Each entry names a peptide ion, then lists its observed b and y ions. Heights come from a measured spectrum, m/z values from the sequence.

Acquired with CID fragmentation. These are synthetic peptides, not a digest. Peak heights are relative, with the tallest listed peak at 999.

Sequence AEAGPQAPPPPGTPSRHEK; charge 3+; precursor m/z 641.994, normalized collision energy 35
mass=201.087, height=24 b2+
mass=207.111, height=1 y3++
mass=272.124, height=20 b3+
mass=276.155, height=6 y2+
mass=285.161, height=2 y4++
mass=329.146, height=25 b4+
mass=377.204, height=20 y6++
mass=413.214, height=8 y3+
mass=426.198, height=30 b5+
mass=456.238, height=12 y8++
mass=504.765, height=71 y9++
mass=553.291, height=279 y10++
mass=554.257, height=212 b6+
mass=569.315, height=51 y4+
mass=601.817, height=255 y11++
mass=625.294, height=501 b7+
mass=650.344, height=999 y12++
mass=656.347, height=2 y5+
mass=685.862, height=486 y13++
mass=722.347, height=15 b8+
mass=749.892, height=37 y14++
mass=753.400, height=40 y6+
mass=756.384, height=2 b16++
mass=798.418, height=281 y15++
mass=819.400, height=9 b9+
mass=824.913, height=7 b17++
mass=826.929, height=284 y16++
mass=854.448, height=22 y7+
mass=862.447, height=265 y17++
mass=889.434, height=43 b18++
mass=911.469, height=11 y8+
mass=916.452, height=3 b10+
mass=926.969, height=2 y18++
mass=1008.522, height=40 y9+
mass=1013.505, height=1 b11+
mass=1070.526, height=1 b12+
mass=1105.575, height=64 y10+
mass=1171.574, height=4 b13+
mass=1202.628, height=7 y11+
mass=1299.680, height=3 y12+

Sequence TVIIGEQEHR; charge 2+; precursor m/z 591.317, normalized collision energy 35
mass=175.119, height=24 y1+
mass=201.123, height=209 b2+
mass=312.178, height=75 y2+
mass=314.207, height=323 b3+
mass=378.175, height=76 y6++
mass=427.292, height=79 b4+
mass=434.717, height=218 y7++
mass=441.220, height=68 y3+
mass=484.313, height=17 b5+
mass=504.261, height=12 b9++
mass=540.793, height=44 y9++
mass=569.279, height=458 y4+
mass=613.356, height=17 b6+
mass=698.322, height=132 y5+
mass=741.414, height=14 b7+
mass=755.343, height=999 y6+
mass=868.427, height=490 y7+
mass=870.457, height=80 b8+
mass=981.511, height=250 y8+
mass=1007.516, height=80 b9+
mass=1080.580, height=1 y9+

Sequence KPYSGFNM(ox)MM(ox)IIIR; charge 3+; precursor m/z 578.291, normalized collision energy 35
mass=175.119, height=378 y1+
mass=195.113, height=20 b3++
mass=201.147, height=88 y3++
mass=226.155, height=62 b2+
mass=238.629, height=14 b4++
mass=257.689, height=23 y4++
mass=267.140, height=28 b5++
mass=288.203, height=347 y2+
mass=331.207, height=83 y5++
mass=389.218, height=145 b3+
mass=396.727, height=166 y6++
mass=401.287, height=578 y3+
mass=470.245, height=285 y7++
mass=471.213, height=455 b8++
mass=476.250, height=160 b4+
mass=514.371, height=999 y4+
mass=527.266, height=302 y8++
mass=533.272, height=212 b5+
mass=536.733, height=354 b9++
mass=610.251, height=289 b10++
mass=661.407, height=849 y5+
mass=666.793, height=194 b11++
mass=680.340, height=232 b6+
mass=723.335, height=280 b12++
mass=754.359, height=325 y12++
mass=779.877, height=112 b13++
mass=792.447, height=430 y6+
mass=794.383, height=323 b7+
mass=802.885, height=170 y13++
mass=939.482, height=57 y7+
mass=941.419, height=171 b8+
mass=1053.525, height=16 y8+
mass=1072.459, height=35 b9+
mass=1219.495, height=11 b10+
mass=1257.615, height=2 y10+
mass=1332.578, height=4 b11+

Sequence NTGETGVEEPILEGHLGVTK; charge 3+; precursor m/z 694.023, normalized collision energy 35
mass=216.098, height=68 b2+
mass=248.160, height=16 y2+
mass=259.171, height=3 y5++
mass=273.119, height=11 b3+
mass=327.700, height=5 y6++
mass=347.229, height=4 y3+
mass=356.211, height=19 y7++
mass=402.162, height=65 b4+
mass=404.250, height=26 y4+
mass=420.732, height=8 y8++
mass=477.274, height=28 y9++
mass=503.210, height=47 b5+
mass=517.334, height=28 y5+
mass=533.816, height=5 y10++
mass=560.231, height=29 b6+
mass=582.343, height=116 y11++
mass=646.864, height=62 y12++
mass=654.393, height=24 y6+
mass=659.299, height=33 b7+
mass=711.385, height=293 y13++
mass=711.415, height=293 y7+
mass=760.920, height=109 y14++
mass=788.342, height=12 b8+
mass=789.430, height=398 y15++
mass=839.954, height=581 y16++
mass=840.457, height=581 y8+
mass=867.421, height=19 b17++
mass=904.475, height=159 y17++
mass=917.385, height=58 b9+
mass=932.986, height=999 y18++
mass=953.541, height=24 y9+
mass=967.479, height=8 b19++
mass=983.510, height=28 y19++
mass=1014.437, height=1 b10+
mass=1066.625, height=7 y10+
mass=1127.521, height=4 b11+
mass=1163.678, height=22 y11+
mass=1240.606, height=4 b12+
mass=1292.721, height=5 y12+
mass=1421.763, height=4 y13+
mass=1426.670, height=1 b14+

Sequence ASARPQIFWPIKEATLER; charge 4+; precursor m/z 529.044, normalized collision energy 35
mass=159.076, height=77 b2+
mass=175.119, height=50 y1+
mass=193.611, height=15 b4++
mass=209.126, height=13 y3++
mass=230.114, height=50 b3+
mass=242.137, height=38 b5++
mass=259.650, height=9 y4++
mass=295.169, height=12 y5++
mass=304.162, height=32 y2+
mass=306.167, height=70 b6++
mass=320.522, height=7 y8+++
mass=352.873, height=131 y9+++
mass=362.709, height=205 b7++
mass=386.215, height=68 b4+
mass=414.900, height=165 y10+++
mass=417.246, height=90 y3+
mass=423.738, height=202 y7++
mass=436.243, height=509 b8++
mass=480.280, height=97 y8++
mass=483.267, height=59 b5+
mass=501.617, height=250 y12+++
mass=508.949, height=164 b13+++
mass=518.293, height=185 y4+
mass=528.806, height=1 y9++
mass=532.628, height=7 b14+++
mass=544.303, height=19 y13+++
mass=566.310, height=54 b15+++
mass=577.809, height=44 b10++
mass=589.330, height=112 y5+
mass=611.326, height=111 b6+
mass=621.846, height=999 y10++
mass=634.351, height=61 b11++
mass=647.019, height=294 b17+++
mass=681.378, height=362 y17+++
mass=695.380, height=497 y11++
mass=698.398, height=40 b12++
mass=718.373, height=184 y6+
mass=724.410, height=180 b7+
mass=751.922, height=106 y12++
mass=762.920, height=52 b13++
mass=798.438, height=39 b14++
mass=846.468, height=175 y7+
mass=848.962, height=30 b15++
mass=864.478, height=48 y14++
mass=871.478, height=120 b8+
mass=905.504, height=3 b16++
mass=942.528, height=5 y15++
mass=959.552, height=22 y8+
mass=1056.605, height=5 y9+
mass=1057.558, height=22 b9+
mass=1242.684, height=1 y10+
mass=1267.695, height=1 b11+

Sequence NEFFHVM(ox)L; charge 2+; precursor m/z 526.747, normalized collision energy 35
mass=244.093, height=337 b2+
mass=258.136, height=1 y4++
mass=279.137, height=68 y2+
mass=331.670, height=1 y5++
mass=338.148, height=1 b5++
mass=378.206, height=59 y3+
mass=387.682, height=11 b6++
mass=391.161, height=299 b3+
mass=405.204, height=19 y6++
mass=461.200, height=471 b7++
mass=469.726, height=31 y7++
mass=515.265, height=120 y4+
mass=538.230, height=32 b4+
mass=662.333, height=434 y5+
mass=675.289, height=52 b5+
mass=774.357, height=84 b6+
mass=809.401, height=999 y6+
mass=921.392, height=70 b7+
mass=938.444, height=17 y7+

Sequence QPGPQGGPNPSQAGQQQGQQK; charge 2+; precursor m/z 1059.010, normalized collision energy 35
mass=380.193, height=28 b4+
mass=403.230, height=9 y3+
mass=460.251, height=92 y4+
mass=508.251, height=1 b5+
mass=565.273, height=7 b6+
mass=588.310, height=119 y5+
mass=622.294, height=4 b7+
mass=642.818, height=16 y12++
mass=699.840, height=87 y13++
mass=716.369, height=102 y6+
mass=719.347, height=4 b8+
mass=748.366, height=14 y14++
mass=776.877, height=27 y15++
mass=805.388, height=113 y16++
mass=833.390, height=35 b9+
mass=844.427, height=56 y7+
mass=869.417, height=6 y17++
mass=901.449, height=360 y8+
mass=917.943, height=162 y18++
mass=946.454, height=999 y19++
mass=972.486, height=332 y9+
mass=994.980, height=131 y20++
mass=1017.475, height=13 b11+
mass=1100.544, height=82 y10+
mass=1145.533, height=16 b12+
mass=1187.576, height=36 y11+
mass=1216.571, height=25 b13+
mass=1273.592, height=15 b14+
mass=1284.629, height=693 y12+
mass=1398.672, height=18 y13+
mass=1401.651, height=12 b15+
mass=1495.725, height=188 y14+
mass=1529.709, height=7 b16+
mass=1552.746, height=127 y15+
mass=1609.768, height=167 y16+
mass=1657.768, height=7 b17+
mass=1737.826, height=3 y17+
mass=1834.879, height=6 y18+
mass=1891.901, height=14 y19+
mass=1970.906, height=3 b20+
mass=1988.953, height=1 y20+

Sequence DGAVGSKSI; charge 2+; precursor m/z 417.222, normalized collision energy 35
mass=132.102, height=25 y1+
mass=173.056, height=69 b2+
mass=219.134, height=55 y2+
mass=244.093, height=213 b3+
mass=246.145, height=4 y5++
mass=295.679, height=34 y6++
mass=308.158, height=7 b7++
mass=331.198, height=33 y7++
mass=343.161, height=396 b4+
mass=347.229, height=35 y3+
mass=351.674, height=31 b8++
mass=359.708, height=53 y8++
mass=400.183, height=155 b5+
mass=434.261, height=136 y4+
mass=487.215, height=21 b6+
mass=491.282, height=999 y5+
mass=590.351, height=277 y6+
mass=615.310, height=73 b7+
mass=661.388, height=38 y7+
mass=702.342, height=138 b8+
mass=718.409, height=13 y8+

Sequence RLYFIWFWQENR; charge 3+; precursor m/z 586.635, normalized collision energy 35
mass=175.119, height=51 y1+
mass=217.132, height=30 b3++
mass=270.192, height=12 b2+
mass=273.635, height=55 y4++
mass=289.162, height=112 y2+
mass=347.208, height=53 b5++
mass=366.675, height=246 y5++
mass=418.204, height=489 y3+
mass=433.256, height=81 b3+
mass=440.209, height=999 y6++
mass=440.247, height=999 b6++
mass=513.782, height=712 b7++
mass=533.249, height=614 y7++
mass=546.263, height=812 y4+
mass=580.324, height=271 b4+
mass=606.821, height=545 b8++
mass=663.325, height=30 y9++
mass=670.851, height=267 b9++
mass=693.408, height=758 b5+
mass=732.342, height=939 y5+
mass=735.372, height=115 b10++
mass=744.857, height=63 y10++
mass=801.399, height=126 y11++
mass=879.411, height=994 y6+
mass=879.488, height=994 b6+
mass=1026.556, height=375 b7+
mass=1065.490, height=63 y7+
mass=1212.635, height=18 b8+

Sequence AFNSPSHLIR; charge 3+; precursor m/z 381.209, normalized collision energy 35
mass=175.119, height=29 y1+
mass=201.147, height=14 y3++
mass=219.113, height=999 b2+
mass=269.677, height=23 y4++
mass=288.203, height=37 y2+
mass=313.193, height=25 y5++
mass=333.156, height=82 b3+
mass=361.719, height=479 y6++
mass=371.169, height=6 b7++
mass=401.287, height=34 y3+
mass=405.235, height=590 y7++
mass=420.188, height=44 b4+
mass=427.711, height=6 b8++
mass=484.253, height=5 b9++
mass=517.241, height=5 b5+
mass=535.791, height=298 y9++
mass=538.346, height=15 y4+
mass=604.273, height=3 b6+
mass=625.378, height=9 y5+
mass=722.431, height=103 y6+
mass=741.331, height=1 b7+
mass=809.463, height=2 y7+